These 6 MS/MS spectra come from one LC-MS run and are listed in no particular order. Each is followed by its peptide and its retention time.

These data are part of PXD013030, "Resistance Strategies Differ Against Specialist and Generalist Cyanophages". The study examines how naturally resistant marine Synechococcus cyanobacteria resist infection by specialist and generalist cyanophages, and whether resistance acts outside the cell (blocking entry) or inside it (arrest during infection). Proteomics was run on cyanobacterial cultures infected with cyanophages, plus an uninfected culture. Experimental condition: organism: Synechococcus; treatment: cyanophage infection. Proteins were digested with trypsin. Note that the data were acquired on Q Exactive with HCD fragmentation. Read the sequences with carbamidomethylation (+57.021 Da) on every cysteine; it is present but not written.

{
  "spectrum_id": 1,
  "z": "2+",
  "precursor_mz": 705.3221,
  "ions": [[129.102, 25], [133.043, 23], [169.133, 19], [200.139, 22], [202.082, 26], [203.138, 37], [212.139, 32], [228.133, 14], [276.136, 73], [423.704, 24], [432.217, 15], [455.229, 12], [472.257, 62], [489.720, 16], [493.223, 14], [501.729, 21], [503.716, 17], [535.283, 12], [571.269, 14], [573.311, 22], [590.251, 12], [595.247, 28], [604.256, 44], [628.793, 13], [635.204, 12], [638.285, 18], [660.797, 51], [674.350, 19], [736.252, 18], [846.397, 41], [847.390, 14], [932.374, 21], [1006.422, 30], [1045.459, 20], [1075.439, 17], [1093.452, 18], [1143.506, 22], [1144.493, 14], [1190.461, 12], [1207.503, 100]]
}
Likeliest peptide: KM[Oxidation]PVTTGDCSNIA
Certainty: 0.99
Other candidates: none found
Annotation: b11 = 1207.503, b2 = 276.136, b4 = 472.257, b12^2 = 660.797, b11^2 = 604.256, b8 = 846.397, y2 = 203.138, b2-CH4SO = 212.139, b9 = 1006.422, b11-H2O^2 = 595.247, internal SN = 202.082, b8^2 = 423.704, Imm-C(cam) = 133.043, internal NI-CO = 200.139, b11-CH4SO = 1143.506, b5 = 573.311, b6 = 674.350, b10 = 1093.452, b9^2 = 503.716, b10-H2O = 1075.439, internal NI = 228.133, internal PVTTGD = 571.269, b4-NH3 = 455.229, b11-NH3 = 1190.461
RT: 75.7 min

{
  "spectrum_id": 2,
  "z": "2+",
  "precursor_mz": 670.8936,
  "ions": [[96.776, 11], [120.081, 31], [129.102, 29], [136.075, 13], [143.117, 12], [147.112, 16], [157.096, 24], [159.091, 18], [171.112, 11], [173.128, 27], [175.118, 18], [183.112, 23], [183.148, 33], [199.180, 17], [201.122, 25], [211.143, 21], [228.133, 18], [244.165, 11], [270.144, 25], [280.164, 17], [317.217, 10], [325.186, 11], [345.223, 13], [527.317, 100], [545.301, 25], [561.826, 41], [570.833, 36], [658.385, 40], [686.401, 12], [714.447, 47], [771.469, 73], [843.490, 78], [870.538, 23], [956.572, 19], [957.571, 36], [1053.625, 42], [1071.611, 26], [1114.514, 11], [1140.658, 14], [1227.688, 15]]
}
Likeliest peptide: ISSPIEGLNLGLK
Certainty: 0.99
Other candidates: none found
Annotation: y10^2 = 527.317, y8 = 843.490, y7 = 714.447, y10 = 1053.625, y11-H2O^2 = 561.826, y11^2 = 570.833, internal PI-CO = 183.148, y1-H2O = 129.102, a2 = 173.128, b3-H2O = 270.144, b2 = 201.122, b2-H2O = 183.112, internal PI = 211.143, y9 = 956.572, internal LN = 228.133, y1 = 147.112, y12 = 1227.688, y11 = 1140.658, internal GL-CO = 143.117, internal GL = 171.112, y3 = 317.217
RT: 187.5 min

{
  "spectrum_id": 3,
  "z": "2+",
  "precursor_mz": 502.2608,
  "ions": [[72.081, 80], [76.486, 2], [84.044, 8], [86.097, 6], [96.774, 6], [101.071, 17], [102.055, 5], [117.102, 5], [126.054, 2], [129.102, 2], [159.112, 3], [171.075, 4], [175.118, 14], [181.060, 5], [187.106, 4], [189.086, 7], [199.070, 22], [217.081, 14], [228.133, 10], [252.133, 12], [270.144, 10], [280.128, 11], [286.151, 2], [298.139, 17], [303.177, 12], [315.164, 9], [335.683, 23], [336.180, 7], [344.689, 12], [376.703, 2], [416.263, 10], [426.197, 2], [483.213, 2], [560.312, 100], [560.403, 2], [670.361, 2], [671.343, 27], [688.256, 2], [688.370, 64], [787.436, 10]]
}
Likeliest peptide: ESVQGSIQR
Certainty: 0.99
Other candidates: none found
Annotation: y5 = 560.312, Imm-V = 72.081, y6 = 688.370, y6-NH3 = 671.343, y6-H2O^2 = 335.683, b2-H2O = 199.070, Imm-Q = 101.071, b3-H2O = 298.139, y1 = 175.118, b2 = 217.081, y2 = 303.177, y6^2 = 344.689, internal VQ = 228.133, y3 = 416.263, y7 = 787.436, internal SVQ = 315.164, Imm-E-H2O = 84.044, y6-NH3^2 = 336.180, a2 = 189.086, Imm-L/I = 86.097, a1 = 102.055, internal SV = 187.106, internal SV-CO = 159.112, b4-H2O = 426.197, y6-H2O = 670.361, y2-NH3 = 286.151, b5-H2O = 483.213
RT: 65.6 min

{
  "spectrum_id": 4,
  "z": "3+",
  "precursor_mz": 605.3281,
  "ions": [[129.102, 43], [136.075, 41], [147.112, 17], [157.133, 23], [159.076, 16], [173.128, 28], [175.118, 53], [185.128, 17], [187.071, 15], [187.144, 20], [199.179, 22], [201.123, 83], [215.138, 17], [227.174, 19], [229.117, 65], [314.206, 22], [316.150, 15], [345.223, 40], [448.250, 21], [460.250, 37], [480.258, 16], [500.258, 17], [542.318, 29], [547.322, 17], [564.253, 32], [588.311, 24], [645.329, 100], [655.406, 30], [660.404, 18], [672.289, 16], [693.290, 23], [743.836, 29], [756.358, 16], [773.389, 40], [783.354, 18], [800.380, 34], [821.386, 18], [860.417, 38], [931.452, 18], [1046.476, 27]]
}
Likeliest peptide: VESLLILDASQGQN[Deamidated]GLR
Certainty: 0.99
Other candidates: none found
Annotation: y6 = 645.329, a2 = 201.123, b2 = 229.117, y1 = 175.118, y3 = 345.223, y7 = 773.389, y8 = 860.417, y4 = 460.250, b6 = 655.406, b5 = 542.318, y10 = 1046.476, y5 = 588.311, internal LL-CO = 199.179, internal SLL = 314.206, internal LL = 227.174, y9 = 931.452, y7-NH3 = 756.358, internal AS = 159.076, internal DA = 187.071, b3 = 316.150
RT: 187.2 min

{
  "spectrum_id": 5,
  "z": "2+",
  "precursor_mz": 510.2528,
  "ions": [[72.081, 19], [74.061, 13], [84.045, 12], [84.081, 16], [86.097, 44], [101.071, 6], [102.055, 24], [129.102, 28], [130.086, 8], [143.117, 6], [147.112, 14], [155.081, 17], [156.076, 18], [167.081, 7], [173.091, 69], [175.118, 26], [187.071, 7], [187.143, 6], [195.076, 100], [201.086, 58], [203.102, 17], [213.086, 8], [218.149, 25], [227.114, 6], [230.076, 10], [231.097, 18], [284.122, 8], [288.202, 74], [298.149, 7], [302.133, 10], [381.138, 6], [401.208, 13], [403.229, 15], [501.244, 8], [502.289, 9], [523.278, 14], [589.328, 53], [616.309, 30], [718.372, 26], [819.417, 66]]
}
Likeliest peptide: AETESVDIR
Certainty: 0.99
Other candidates: none found
Annotation: y2 = 288.202, a2 = 173.091, y7 = 819.417, b2 = 201.086, y5 = 589.328, Imm-L/I = 86.097, y1 = 175.118, y6 = 718.372, Imm-E = 102.055, Imm-V = 72.081, internal ET = 231.097, internal ET-CO = 203.102, y3 = 403.229, y7-H2O^2 = 401.208, Imm-T = 74.061, Imm-E-H2O = 84.045, b3 = 302.133, internal ET-H2O = 213.086, b3-H2O = 284.122, precursor-H2O^2 = 501.244
RT: 79.4 min

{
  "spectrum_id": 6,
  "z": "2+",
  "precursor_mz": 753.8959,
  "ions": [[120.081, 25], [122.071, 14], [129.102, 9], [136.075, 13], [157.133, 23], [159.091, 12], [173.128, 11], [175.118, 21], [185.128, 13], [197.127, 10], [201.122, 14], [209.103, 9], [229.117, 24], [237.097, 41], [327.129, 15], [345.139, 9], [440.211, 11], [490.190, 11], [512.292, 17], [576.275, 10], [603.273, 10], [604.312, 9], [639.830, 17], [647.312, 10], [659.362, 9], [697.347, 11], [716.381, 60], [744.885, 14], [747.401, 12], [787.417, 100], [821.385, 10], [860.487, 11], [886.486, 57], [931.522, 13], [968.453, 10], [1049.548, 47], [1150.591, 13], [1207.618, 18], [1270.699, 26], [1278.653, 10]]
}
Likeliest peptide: IDAGTYVAGFSHLR
Certainty: 0.90
Other candidates: none found
Annotation: y7 = 787.417, y6 = 716.381, y8 = 886.486, y9 = 1049.548, Imm-F = 120.081, b2 = 229.117, y1 = 175.118, y11 = 1207.618, y4 = 512.292, y12^2 = 639.830, precursor-H2O^2 = 744.885, a2 = 201.122, Imm-Y = 136.075, y10 = 1150.591, y13^2 = 697.347, b5-H2O = 440.211, y12 = 1278.653, b6-H2O = 603.273, y11^2 = 604.312, internal DAGT = 345.139, y5 = 659.362
RT: 188.1 min